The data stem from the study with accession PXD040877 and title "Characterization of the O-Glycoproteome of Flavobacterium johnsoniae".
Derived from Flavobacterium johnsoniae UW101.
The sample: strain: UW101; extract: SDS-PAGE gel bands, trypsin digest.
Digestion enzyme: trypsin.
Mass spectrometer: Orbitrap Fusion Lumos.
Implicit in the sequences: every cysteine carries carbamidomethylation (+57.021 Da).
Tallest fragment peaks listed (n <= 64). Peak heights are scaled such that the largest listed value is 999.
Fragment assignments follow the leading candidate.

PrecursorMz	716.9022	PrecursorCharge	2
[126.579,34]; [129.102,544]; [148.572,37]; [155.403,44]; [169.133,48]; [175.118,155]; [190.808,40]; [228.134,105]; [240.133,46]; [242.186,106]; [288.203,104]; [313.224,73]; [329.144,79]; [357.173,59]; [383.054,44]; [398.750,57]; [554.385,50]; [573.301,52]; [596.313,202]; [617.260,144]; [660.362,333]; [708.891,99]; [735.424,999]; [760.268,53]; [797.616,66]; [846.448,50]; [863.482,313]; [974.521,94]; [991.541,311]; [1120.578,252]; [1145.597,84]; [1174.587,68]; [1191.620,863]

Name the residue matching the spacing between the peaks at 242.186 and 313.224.
A residue mass of 71.037, that of alanine (A), matches the observed gap of 71.038.

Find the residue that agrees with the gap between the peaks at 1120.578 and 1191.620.
The residue mass of alanine (A) is 71.037, which matches the gap of 71.042.

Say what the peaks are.
- y1, 175.118
- y2, 288.203
- y6, 735.424
- y7, 863.482
- y8, 991.541
- y9, 1120.578
- y10, 1191.620
- y10++, 596.313
- y11++, 660.362
- b2, 242.186
- b3, 313.224
- b10, 1145.597
- b10++, 573.301
- y7-NH3, 846.448
- y8-NH3, 974.521
- y10-NH3, 1174.587
- AEQ internal, 329.144

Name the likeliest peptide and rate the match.
1) IKAEQQPNHVLR: 99%

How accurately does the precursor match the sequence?
The calculated value is m/z 716.9046, and the resulting error is -3.3 ppm.

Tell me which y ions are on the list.
y1, y2, y6, y7, y8, y9, y10 and y11.

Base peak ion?
Identity of m/z 735.424: y6 - the last 6 residues (PNHVLR), charge 1+.